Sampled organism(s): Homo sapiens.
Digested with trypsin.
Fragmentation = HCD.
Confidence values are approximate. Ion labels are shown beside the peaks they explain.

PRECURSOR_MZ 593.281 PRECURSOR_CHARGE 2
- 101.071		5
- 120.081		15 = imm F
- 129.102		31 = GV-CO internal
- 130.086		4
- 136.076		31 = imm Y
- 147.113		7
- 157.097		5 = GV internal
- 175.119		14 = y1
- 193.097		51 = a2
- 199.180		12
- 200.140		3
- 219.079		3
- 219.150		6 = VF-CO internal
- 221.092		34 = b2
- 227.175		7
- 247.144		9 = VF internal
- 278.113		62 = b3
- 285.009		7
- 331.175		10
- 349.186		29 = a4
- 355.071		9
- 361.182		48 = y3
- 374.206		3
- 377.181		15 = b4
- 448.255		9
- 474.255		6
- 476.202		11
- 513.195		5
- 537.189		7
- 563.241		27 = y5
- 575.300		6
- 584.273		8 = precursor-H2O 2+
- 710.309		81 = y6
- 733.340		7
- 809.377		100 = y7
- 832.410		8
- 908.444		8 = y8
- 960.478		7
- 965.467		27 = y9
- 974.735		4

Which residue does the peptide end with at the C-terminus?
R (arginine).

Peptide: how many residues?
Residue count: 11.

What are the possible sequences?
1. GYGVVFSN[+0.9840]GER | 99%

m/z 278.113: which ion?
The peak at m/z 278.113 is b3: the first 3 residues (GYG), charge 1+.